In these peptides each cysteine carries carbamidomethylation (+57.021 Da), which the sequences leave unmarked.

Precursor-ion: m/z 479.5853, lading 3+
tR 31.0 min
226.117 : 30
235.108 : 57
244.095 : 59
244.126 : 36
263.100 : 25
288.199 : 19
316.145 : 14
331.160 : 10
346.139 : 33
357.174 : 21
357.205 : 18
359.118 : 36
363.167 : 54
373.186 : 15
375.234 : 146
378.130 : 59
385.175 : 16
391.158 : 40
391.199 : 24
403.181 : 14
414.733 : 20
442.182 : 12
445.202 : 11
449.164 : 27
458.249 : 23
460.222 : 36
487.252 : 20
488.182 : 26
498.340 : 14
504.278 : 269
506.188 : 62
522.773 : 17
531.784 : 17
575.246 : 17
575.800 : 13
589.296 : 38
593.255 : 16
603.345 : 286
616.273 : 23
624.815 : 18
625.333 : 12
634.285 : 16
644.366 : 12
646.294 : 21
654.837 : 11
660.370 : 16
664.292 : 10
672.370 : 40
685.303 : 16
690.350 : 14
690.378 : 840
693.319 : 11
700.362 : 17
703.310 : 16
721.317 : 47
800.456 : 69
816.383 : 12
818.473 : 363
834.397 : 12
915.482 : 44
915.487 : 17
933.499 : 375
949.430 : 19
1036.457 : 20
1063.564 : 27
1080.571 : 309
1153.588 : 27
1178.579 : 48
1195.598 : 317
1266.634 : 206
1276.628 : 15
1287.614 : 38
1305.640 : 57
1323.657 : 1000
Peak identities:
- DF-CO internal, 235.11
- GAD internal, 244.10
- y4-NH3 2+, 244.13
- DF internal, 263.10
- y2, 288.20
- DKS internal, 331.16
- b4, 357.17
- y3, 375.23
- DFD internal, 378.13
- GADF internal, 391.16
- FDK internal, 391.20
- SVES internal, 403.18
- ADFD internal, 449.16
- y8-H2O 2+, 458.25
- y4-NH3, 487.25
- y4, 504.28
- y9-H2O 2+, 531.78
- y10-H2O 2+, 589.30
- y5, 603.35
- y11-H2O 2+, 624.82
- y6-H2O, 672.37
- y6, 690.38
- y7-H2O, 800.46
- b8-H2O, 816.38
- y7, 818.47
- b8, 834.40
- y8-H2O, 915.49
- y8, 933.50
- y9, 1080.57
- y10-NH3, 1178.58
- y10, 1195.60
- y11, 1266.63
- y12-H2O, 1305.64
- y12, 1323.66
Call: IGADFDKSVESIR (confidence 0.99)
Modified residues: none
Formula: C62H101N17O22
Explained intensity: 85%
Backbone bonds with an ion: 11 of 12
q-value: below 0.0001
Protein: Elongation factor G (fusA, B8H414)
Precursor neutral mass: 1435.734 Da

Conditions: Taxonomy: Caulobacter vibrioides NA1000. Sample conditions: strain: NA1000; material: whole cells. The proteins underwent trypsin digestion. Note that the instrument was timsTOF Pro.